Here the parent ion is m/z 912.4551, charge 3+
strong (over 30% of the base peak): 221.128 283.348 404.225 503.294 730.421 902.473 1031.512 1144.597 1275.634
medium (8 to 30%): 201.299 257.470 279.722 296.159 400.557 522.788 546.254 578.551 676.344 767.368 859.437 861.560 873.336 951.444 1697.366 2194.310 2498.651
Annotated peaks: [(404.225, "y4"), (503.294, "y5 +V"), (730.421, "y7 +NI"), (902.473, "y9 +GD"), (1031.512, "y10 +E"), (1144.597, "y11 +L"), (1275.634, "y12 +M"), (546.254, "b5-H2O"), (221.128, "a2")]
Sequence: TFDSLIQEALDNLMLEGDNIVSAAR - fairly confident
Monoisotopic mass: 2734.3484 Da
Mass error: -1.8 ppm
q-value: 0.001
Protein match: Exocyst complex component 7 (exoc7, A0A8C4EU27)
Position in protein: 366-390

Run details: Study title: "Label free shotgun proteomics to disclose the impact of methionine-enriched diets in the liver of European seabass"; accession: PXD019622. Organism of origin: Dicentrarchus labrax. The sample: material: liver; time: 85 days of feeding. The protein sample was treated with trypsin for digestion. Spectra were acquired on Q Exactive.